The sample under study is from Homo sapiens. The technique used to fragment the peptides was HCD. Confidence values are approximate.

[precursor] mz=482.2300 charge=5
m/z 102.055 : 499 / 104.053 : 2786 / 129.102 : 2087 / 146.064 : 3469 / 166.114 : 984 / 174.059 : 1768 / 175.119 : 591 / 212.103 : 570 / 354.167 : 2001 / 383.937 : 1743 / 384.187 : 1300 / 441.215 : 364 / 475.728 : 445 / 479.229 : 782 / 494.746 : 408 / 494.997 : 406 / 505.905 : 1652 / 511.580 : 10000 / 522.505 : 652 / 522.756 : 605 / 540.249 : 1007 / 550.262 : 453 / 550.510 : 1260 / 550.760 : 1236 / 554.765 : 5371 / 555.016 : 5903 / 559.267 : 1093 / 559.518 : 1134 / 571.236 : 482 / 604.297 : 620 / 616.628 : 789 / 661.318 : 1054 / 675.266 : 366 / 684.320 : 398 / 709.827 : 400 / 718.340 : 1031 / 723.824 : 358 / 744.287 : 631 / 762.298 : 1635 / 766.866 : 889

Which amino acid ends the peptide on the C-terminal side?
Arginine, i.e. R.

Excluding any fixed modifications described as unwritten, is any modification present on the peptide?
Yes. Mods: acetylation on the N-terminus and carbamidomethylation on C15.

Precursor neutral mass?
The expression (m/z − 1.00728) × 5 evaluates to 2406.114 Da.

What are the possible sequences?
[Acetyl]-MEEKDSLPNNKEKDC[Carbamidomethyl]SERR (0.90)

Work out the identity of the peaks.
175.119 [y1]; 166.114 [y2^2+]; 354.167 [y5^2+]; 475.728 [y7^2+]; 540.249 [y8^2+]; 604.297 [y9^2+]; 661.318 [y10^2+]; 441.215 [y10^3+]; 718.340 [y11^2+]; 479.229 [y11^3+]; 766.866 [y12^2+]; 511.580 [y12^3+]; 616.628 [y15^3+]; 174.059 [b1]; 675.266 [b5]; 762.298 [b6]; 709.827 [y11-17^2+]; 744.287 [b6-18]; 146.064 [a1]; 212.103 [int PN]; 102.055 [Imm-E]; 104.053 [Imm-M]

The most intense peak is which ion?
For m/z 511.580, the assignment is y12^3+: the last 12 residues (PNNKEKDCSERR), charge 3+.

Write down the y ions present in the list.
y1, y2, y5, y7, y8, y9, y10, y11, y12 and y15.

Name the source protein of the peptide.
Regulator of nonsense transcripts 2 (UPF2, Q9HAU5), residues 11 to 29.

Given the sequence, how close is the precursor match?
m/z (calc) = 482.2254; error = +9.6 ppm.